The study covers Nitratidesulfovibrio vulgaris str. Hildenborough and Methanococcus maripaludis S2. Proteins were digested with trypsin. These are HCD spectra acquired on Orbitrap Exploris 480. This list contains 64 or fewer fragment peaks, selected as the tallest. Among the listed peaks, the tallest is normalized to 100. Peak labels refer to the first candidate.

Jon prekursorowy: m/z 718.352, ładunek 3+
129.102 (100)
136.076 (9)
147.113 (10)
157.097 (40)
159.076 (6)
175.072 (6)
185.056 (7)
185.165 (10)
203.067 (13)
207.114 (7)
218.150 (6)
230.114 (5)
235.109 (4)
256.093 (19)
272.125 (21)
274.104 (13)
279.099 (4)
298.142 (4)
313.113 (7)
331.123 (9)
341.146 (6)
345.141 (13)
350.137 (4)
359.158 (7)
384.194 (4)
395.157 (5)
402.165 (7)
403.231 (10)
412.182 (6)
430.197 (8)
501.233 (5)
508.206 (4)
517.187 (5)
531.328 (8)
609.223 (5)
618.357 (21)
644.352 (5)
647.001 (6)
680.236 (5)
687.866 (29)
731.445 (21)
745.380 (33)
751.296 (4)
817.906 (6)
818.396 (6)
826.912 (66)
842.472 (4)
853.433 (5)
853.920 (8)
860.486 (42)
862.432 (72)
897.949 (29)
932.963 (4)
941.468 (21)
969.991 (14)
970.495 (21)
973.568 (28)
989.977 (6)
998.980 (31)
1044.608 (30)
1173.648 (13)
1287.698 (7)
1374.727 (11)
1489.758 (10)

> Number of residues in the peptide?
Peptide length = 21 residues.

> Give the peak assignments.
147.113 = y1; 218.150 = y2; 403.231 = y4; 531.328 = y5; 618.357 = y6; 731.445 = y7; 860.486 = y8; 973.568 = y9; 1044.608 = y10; 1173.648 = y11; 1287.698 = y12; 644.352 = y12²⁺; 1374.727 = y13; 687.866 = y13²⁺; 1489.758 = y14; 745.380 = y14²⁺; 826.912 = y15²⁺; 862.432 = y16²⁺; 897.949 = y17²⁺; 941.468 = y18²⁺; 998.980 = y19²⁺; 157.097 = b2; 272.125 = b3; 359.158 = b4; 430.197 = b5; 501.233 = b6; 842.472 = y8-H2O; 817.906 = y15-H2O²⁺; 818.396 = y15-NH3²⁺; 853.433 = y16-H2O²⁺; 853.920 = y16-NH3²⁺; 989.977 = y19-H2O²⁺; 341.146 = b4-H2O; 412.182 = b5-H2O; 129.102 = a2; 159.076 = SA internal; 175.072 = DS-CO internal; 185.056 = DS-H2O internal; 203.067 = DS internal; 207.114 = AY-CO internal; 230.114 = SAA internal; 235.109 = AY internal; 256.093 = DSA-H2O internal; 274.104 = DSA internal; 279.099 = YD internal; 345.141 = DSAA internal; 350.137 = AYD internal; 402.165 = SNEA internal; 136.076 = Imm-Y

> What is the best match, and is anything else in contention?
GVDSAAYDSNEAIELSKNAAK - high, 99%

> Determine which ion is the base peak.
The signal at m/z 129.102 corresponds to a2, namely the first 2 residues (GV), charge 1+, minus CO.

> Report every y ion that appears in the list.
y1, y2, y4, y5, y6, y7, y8, y9, y10, y11, y12, y13, y14, y15, y16, y17, y18 and y19.

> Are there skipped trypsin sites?
1 missed: after K17.